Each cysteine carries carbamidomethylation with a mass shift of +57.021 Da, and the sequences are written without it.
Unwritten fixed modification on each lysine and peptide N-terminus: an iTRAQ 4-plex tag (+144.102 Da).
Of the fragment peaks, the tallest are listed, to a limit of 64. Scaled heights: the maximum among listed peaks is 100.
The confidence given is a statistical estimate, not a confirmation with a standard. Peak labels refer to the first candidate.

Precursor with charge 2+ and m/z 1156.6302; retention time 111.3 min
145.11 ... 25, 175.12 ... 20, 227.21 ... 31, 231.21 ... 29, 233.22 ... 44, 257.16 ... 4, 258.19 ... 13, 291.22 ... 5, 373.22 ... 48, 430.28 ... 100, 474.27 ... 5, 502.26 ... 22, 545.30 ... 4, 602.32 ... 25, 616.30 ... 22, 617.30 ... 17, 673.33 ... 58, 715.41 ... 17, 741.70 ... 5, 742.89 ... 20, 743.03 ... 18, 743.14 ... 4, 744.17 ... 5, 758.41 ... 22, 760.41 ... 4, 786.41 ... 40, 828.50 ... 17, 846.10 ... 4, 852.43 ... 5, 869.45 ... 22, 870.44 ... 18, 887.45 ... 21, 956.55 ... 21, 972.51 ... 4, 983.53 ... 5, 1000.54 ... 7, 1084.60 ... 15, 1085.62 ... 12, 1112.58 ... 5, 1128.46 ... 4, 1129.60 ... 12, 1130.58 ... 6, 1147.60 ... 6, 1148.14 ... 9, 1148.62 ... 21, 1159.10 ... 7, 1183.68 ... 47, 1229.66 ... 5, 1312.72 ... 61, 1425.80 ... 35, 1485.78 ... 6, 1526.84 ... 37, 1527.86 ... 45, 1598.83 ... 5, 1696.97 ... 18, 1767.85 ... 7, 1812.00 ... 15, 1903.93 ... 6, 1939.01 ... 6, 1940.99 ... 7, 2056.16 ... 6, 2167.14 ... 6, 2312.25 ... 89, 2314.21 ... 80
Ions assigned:
  175.12 y1
  430.28 y4
  545.30 y5
  602.32 y6
  715.41 y7
  828.50 y8
  956.55 y9
  1084.60 y10
  1183.68 y11
  1312.72 y12
  1425.80 y13
  1526.84 y14
  1696.97 y16
  258.19 b1
  373.22 b2
  502.26 b3
  616.30 b4
  673.33 b5
  786.41 b6
  887.45 b7
  1000.54 b8
  1129.60 b9
  257.16 y2-NH3
  869.45 b7-H2O
  870.44 b7-NH3
  983.53 b8-NH3
  474.27 a3
  758.41 a6
  2312.25 p
  145.11 intact tag
ID: LDENGLTLEVQQLLGDGVVR (secure, 99%)
Modified residues: only the fixed ones
Formula: C97[13C]3H170N27[15N]O34
Calculated monoisotopic mass: 2311.2505 Da
Precursor mass error: -2.0 ppm
Matched intensity: 65%
Bond coverage: 17 of 19
Protein's organism: Neisseria gonorrhoeae
Residues the ladder does not order: G17-V19

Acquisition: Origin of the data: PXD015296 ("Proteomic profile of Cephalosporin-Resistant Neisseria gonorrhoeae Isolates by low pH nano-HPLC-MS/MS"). The specimen is from Neisseria gonorrhoeae. Conditions of this sample: material: cells; medium: GC agar; time: 20 h growth; extract: whole-cell lysate, tryptic peptides; itraq channels: reference strain ATCC 49226 (114) and three cephalosporin-resistant clinical isolates (115, 116, 117). Protease for the digest: trypsin. Tandem mass spectra were obtained on Q Exactive.